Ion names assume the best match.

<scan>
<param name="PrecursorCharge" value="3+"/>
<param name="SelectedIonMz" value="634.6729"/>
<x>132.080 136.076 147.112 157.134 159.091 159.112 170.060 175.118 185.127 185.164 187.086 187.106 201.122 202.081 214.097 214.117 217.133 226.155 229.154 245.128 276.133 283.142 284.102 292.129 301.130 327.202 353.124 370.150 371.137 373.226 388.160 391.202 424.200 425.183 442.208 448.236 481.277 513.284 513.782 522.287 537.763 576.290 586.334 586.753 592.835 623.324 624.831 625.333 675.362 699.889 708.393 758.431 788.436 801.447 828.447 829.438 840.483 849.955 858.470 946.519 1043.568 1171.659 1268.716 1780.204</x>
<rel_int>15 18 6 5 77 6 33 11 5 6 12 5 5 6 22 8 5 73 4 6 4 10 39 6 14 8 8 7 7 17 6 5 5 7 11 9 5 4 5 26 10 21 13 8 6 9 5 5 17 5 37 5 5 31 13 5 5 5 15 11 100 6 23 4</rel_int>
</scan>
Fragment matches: 159.091 is W immonium | 159.112 is internal SV-CO | 175.118 is y1 | 187.106 is internal SV | 202.081 is internal NS | 217.133 is internal FP-CO | 226.155 is internal PK | 245.128 is internal FP | 284.102 is b2-NH3 | 301.130 is b2 | 370.150 is b3-H2O | 371.137 is b3-NH3 | 373.226 is internal FPK | 388.160 is b3 | 448.236 is y3 | 481.277 is internal PKPGT | 513.284 is y9-H2O++ | 513.782 is y9-NH3++ | 522.287 is y9++ | 576.290 is y4 | 586.334 is y10++ | 675.362 is y5 | 699.889 is y12-NH3++ | 708.393 is y12++ | 788.436 is y6 | 801.447 is y14++ | 849.955 is y15-NH3++ | 858.470 is y15++ | 946.519 is y8 | 1043.568 is y9 | 1171.659 is y10 | 1268.716 is y11
Putative peptide: WNSVFPKPGTLVQC[Carbamidomethyl]LR, probability 0.99
Molecular formula: C87H136N24O22S | Theoretical neutral mass: 1900.9982 Da | Error: -0.7 ppm | Matched intensity: 69% | Cleavages seen: 13 of 15 | Protein: Dual E2 ubiquitin-conjugating enzyme/E3 ubiquitin-protein ligase BIRC6 (BIRC6, Q9NR09) | Position in protein: 706-721 | Taxon: Homo sapiens | Order not shown by the fragments: G9-T10, C14-L15

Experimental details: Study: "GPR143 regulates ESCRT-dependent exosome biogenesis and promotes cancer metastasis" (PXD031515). The sample analysed here came from Homo sapiens. Exosome lysates or anti-FLAG immunoprecipitates separated by SDS-PAGE, Coomassie-stained, gel slices in-gel trypsin digested; nano C18 reverse-phase 120 min gradient on Q Exactive Plus, top-15 HCD data-dependent acquisition.